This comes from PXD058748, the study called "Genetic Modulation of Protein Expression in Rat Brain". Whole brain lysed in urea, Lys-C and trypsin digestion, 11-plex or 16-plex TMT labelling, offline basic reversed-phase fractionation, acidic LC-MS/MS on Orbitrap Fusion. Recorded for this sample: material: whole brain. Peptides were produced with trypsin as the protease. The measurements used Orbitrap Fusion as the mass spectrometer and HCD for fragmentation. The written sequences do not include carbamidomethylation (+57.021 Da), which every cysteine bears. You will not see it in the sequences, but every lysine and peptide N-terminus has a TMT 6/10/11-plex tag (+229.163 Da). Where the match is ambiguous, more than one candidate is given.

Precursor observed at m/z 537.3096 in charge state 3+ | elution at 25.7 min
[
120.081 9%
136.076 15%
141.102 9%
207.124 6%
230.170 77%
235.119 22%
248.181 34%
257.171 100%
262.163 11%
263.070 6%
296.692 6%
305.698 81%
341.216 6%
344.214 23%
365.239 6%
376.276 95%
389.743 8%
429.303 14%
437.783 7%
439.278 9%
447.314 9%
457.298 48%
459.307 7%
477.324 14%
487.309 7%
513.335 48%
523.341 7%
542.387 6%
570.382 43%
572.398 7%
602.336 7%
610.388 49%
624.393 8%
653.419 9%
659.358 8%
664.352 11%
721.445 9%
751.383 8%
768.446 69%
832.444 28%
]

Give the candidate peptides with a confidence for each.
1. NLLM(ox)DPAPHK | confident

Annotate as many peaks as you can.
257.171 (y2 2+), 376.276 (y1), 305.698 (y3 2+), 230.170 (whole tag), 768.446 (b5-CH4SO), 610.388 (y3), 513.335 (y2), 457.298 (b2), 570.382 (b3), 832.444 (b5), 344.214 (b1), 235.119 (int(PH)), 429.303 (a2), 653.419 (b4-CH4SO), 389.743 (y5 2+), 542.387 (a3), 207.124 (int(PH-CO)), 341.216 (y4 2+), 263.070 (int(M(ox)D))

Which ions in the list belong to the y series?
y1, y2, y3, y4 and y5.